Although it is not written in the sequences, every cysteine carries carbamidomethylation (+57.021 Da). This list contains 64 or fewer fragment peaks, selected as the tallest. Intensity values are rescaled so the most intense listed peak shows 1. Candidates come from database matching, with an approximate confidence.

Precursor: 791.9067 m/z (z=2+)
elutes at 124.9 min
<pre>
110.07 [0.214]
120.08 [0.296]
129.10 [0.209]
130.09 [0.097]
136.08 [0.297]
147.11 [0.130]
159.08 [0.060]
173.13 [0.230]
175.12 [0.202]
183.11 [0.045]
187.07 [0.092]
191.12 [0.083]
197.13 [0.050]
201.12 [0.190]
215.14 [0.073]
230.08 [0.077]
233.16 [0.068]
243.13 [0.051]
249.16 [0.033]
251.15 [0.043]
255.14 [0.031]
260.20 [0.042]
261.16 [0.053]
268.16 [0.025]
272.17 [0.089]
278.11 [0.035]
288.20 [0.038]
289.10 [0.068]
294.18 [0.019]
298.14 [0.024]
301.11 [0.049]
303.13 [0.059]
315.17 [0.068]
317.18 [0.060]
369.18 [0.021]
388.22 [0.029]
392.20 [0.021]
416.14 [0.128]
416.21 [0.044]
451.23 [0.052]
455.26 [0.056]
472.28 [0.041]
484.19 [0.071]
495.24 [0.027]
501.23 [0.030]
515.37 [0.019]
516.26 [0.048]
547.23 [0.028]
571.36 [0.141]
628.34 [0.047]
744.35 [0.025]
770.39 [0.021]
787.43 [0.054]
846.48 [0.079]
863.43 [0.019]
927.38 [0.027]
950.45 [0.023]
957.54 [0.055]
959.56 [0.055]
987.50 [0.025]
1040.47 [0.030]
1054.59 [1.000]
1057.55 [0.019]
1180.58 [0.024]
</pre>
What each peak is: 175.12 is y1+ +R; 272.17 is y2+ +P; 472.28 is y4+ +SI; 571.36 is y5+ +V; 787.43 is y7+ +TD; 957.54 is y9+ +GL; 1054.59 is y10+ +P; 187.07 is b2+ +GE; 301.11 is b3+ +N; 416.14 is b4+ +D; 455.26 is y4-NH3+; 159.08 is a2+; 268.16 is int IPG
Candidates:
1. GENDIPGLTDVSIPR: confident
Modified residues: none | Matched intensity: 36% | Source protein: 40S ribosomal protein S6 (G4LXT2) | Protein positions: 117-131 | Species: Schistosoma mansoni | Residues the ladder does not order: G1-E2, G7-L8, T9-D10, S12-I13

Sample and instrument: The sample comes from Schistosoma mansoni. Sample details: material: male head; time: adult, 45 days after mouse infection; sex: male. Protease: trypsin.